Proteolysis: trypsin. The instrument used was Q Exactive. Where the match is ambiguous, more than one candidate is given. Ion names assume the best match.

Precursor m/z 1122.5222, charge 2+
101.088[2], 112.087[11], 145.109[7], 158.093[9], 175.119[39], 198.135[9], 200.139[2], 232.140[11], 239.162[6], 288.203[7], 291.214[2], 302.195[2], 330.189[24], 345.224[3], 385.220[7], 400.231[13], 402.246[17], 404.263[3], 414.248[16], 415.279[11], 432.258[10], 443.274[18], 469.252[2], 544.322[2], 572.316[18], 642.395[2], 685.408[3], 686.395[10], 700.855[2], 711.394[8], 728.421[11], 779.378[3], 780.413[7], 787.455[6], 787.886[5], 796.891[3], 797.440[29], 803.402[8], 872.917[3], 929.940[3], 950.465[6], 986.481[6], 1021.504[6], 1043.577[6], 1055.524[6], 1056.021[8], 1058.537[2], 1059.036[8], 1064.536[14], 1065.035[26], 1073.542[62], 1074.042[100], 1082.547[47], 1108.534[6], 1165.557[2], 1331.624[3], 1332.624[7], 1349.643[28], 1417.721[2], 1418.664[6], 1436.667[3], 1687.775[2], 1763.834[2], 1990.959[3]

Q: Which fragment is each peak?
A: y1+ +R 175.119 | y2+ +L 288.203 | y3+ +N 402.246 | y7+ 803.402 | y8+ +F 950.465 | y9+ +A 1021.504 | y10+ +S 1108.534 | y11+ +G 1165.557 | y13+ +PS 1349.643 | b2+ +[iTRAQ4plex]-GQ 330.189 | b3+ +L 443.274 | b4+ +E 572.316 | b5+ +R 728.421 | y1-NH3+ 158.093 | y3-NH3+ 385.220 | y13-H2O+ 1331.624 | y13-NH3+ 1332.624 | y14-H3PO4+ 1418.664 | y15-H3PO4++ 787.886 | b5-NH3+ 711.394 | b6-H3PO4+ 797.440 | b13-H3PO4++ 700.855 | b16-H3PO4++ 872.917 | b17-H3PO4++ 929.940 | b18-H3PO4++ 986.481 | a2+ 302.195 | a3+ 415.279 | a4+ 544.322 | parent-H3PO4++ 1073.542 | Imm-R-NH3 112.087 | intact tag 145.109 | parent-H3PO4++ isotope 1074.042

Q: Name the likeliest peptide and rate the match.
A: [iTRAQ4plex]-GQLERS[Phospho]PSGSAFGSQENLR
Confidence in the match: high, 90%